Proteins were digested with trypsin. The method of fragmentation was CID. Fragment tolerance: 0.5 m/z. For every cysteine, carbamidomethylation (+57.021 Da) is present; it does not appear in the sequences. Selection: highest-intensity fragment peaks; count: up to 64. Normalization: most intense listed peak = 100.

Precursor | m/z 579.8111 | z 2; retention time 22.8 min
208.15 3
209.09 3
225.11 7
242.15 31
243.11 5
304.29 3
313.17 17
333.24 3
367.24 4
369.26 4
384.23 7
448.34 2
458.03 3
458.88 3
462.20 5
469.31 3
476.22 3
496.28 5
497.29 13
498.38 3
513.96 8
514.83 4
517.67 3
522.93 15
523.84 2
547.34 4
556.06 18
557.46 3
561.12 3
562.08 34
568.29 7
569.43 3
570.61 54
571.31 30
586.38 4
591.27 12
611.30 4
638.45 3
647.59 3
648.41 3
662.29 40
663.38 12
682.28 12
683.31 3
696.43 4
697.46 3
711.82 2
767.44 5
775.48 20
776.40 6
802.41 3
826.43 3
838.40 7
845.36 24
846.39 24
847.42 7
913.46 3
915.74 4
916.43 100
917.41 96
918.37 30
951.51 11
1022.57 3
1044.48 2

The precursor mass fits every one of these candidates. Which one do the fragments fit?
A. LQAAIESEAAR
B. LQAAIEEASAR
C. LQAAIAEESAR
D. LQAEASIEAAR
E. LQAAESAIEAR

LQAAIAEESAR, candidate C. Per candidate, the matched b and y ions number 11 for A, 13 for B, 17 for C, 7 for D and 9 for E.

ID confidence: 99%
Labelled peaks: 333.24 y3, 462.20 y4, 591.27 y5, 662.29 y6, 775.48 y7, 846.39 y8, 917.41 y9, 242.15 b2, 313.17 b3, 384.23 b4, 497.29 b5, 568.29 b6, 826.43 b8, 913.46 b9, 225.11 b2-17, 367.24 b4-17, 469.31 a5, 570.61 precursor-18^2, 498.38 b5+i, 569.43 b6+i, 663.38 y6+i, 776.40 y7+i, 847.42 y8+i, 918.37 y9+i